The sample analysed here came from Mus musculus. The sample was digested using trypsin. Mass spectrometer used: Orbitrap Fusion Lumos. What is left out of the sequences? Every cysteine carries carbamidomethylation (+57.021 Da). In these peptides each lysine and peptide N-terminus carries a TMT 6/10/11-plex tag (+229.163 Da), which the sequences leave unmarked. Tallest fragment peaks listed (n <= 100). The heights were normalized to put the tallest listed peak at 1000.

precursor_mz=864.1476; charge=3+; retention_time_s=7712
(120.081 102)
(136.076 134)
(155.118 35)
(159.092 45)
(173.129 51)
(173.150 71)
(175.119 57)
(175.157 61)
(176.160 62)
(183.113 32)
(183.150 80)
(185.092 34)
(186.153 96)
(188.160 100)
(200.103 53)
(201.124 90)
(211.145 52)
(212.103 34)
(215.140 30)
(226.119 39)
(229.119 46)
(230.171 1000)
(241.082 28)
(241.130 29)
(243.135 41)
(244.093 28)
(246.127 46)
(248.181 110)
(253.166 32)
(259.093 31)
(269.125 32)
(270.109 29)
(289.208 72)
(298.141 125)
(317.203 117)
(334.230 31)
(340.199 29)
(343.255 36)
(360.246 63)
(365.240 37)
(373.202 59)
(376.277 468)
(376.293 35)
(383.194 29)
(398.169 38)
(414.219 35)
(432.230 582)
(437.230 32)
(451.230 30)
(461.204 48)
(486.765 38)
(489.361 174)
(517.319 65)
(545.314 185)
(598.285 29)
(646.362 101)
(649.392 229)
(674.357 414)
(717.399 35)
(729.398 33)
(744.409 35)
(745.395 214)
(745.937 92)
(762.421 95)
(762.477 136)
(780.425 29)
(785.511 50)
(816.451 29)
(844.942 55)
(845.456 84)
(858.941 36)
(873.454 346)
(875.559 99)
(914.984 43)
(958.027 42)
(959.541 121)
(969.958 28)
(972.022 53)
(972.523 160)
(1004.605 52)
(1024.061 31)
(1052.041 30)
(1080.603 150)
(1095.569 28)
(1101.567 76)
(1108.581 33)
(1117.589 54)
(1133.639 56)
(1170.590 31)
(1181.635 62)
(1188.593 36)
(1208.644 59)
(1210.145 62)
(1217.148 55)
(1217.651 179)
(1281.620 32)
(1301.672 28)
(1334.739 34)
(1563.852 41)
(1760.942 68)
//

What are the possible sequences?
SDLEAQVESLREELLCLK
Confidence: very strong, 99%

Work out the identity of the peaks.
m/z 376.277: y1
m/z 489.361: y2
m/z 649.392: y3
m/z 762.477: y4
m/z 875.559: y5
m/z 1004.605: y6
m/z 1133.639: y7
m/z 317.203: b1
m/z 432.230: b2
m/z 545.314: b3
m/z 674.357: b4
m/z 745.395: b5
m/z 873.454: b6
m/z 972.523: b7
m/z 1101.567: b8
m/z 1188.593: b9
m/z 1301.672: b10
m/z 729.398: b11^2+
m/z 914.984: b14^2+
m/z 414.219: b2-H2O
m/z 1170.590: b9-H2O
m/z 289.208: a1
m/z 517.319: a3
m/z 646.362: a4
m/z 717.399: a5
m/z 845.456: a6
m/z 173.129: internal SL-CO
m/z 183.113: internal SL-H2O
m/z 200.103: internal AQ
m/z 201.124: internal SL
m/z 215.140: internal LE-CO
m/z 229.119: internal DL
m/z 241.082: internal EE-H2O
m/z 243.135: internal LE
m/z 259.093: internal EE
m/z 230.171: cleaved tag

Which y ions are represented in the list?
y1, y2, y3, y4, y5, y6 and y7.

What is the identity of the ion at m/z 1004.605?
The peak at m/z 1004.605 is assigned to y6, which represents the last 6 residues (ELLCLK), charge 1+.